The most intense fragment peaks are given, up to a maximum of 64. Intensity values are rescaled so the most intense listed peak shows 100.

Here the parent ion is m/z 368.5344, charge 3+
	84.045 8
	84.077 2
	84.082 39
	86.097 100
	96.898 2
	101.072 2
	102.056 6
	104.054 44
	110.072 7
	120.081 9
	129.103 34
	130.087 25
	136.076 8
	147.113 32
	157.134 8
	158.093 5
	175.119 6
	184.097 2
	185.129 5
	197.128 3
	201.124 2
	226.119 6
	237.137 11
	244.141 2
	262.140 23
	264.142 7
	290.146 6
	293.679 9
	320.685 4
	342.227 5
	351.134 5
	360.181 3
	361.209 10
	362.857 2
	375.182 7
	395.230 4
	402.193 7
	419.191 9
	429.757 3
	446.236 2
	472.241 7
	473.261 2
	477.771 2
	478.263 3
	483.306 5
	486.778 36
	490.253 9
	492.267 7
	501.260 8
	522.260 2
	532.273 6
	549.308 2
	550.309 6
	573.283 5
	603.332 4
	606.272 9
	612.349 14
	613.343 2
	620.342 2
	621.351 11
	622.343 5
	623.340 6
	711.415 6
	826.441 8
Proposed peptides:
* MNRVLQ[Deamidated]VDK (confidence 0.99)
Modifications: deamidation on Q6
Chemical formula: C46H82N14O15S
Theoretical neutral mass: 1102.5805 Da
Precursor error: +0.8 ppm
Organism: Mus musculus
Precursor neutral mass: 1102.581 Da
Residues the ladder does not order: none
Assigned peaks: immonium L/I 86.097 | immonium M 104.054 | immonium K-NH3 84.082 | y8²⁺ 486.778 | y1-H2O 129.103 | y1 147.113 | y1-NH3 130.087 | y2 262.140 | y3 361.209 | y4 490.253 | b4 501.260 | y4-H2O 472.241 | b3 402.193 | int. NRVL 483.306 | y5 603.332 | y7²⁺ 429.757 | y8-NH3²⁺ 478.263 | y8-H2O²⁺ 477.771 | precursor-NH3³⁺ 362.857

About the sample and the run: The sample comes from Mus musculus. Sample details: material: primary hepatocytes; genotype: liver-specific Cluh knockout. Digestion of the proteins employed trypsin. Mass spectrometer: Q Exactive. Fragmentation method: HCD.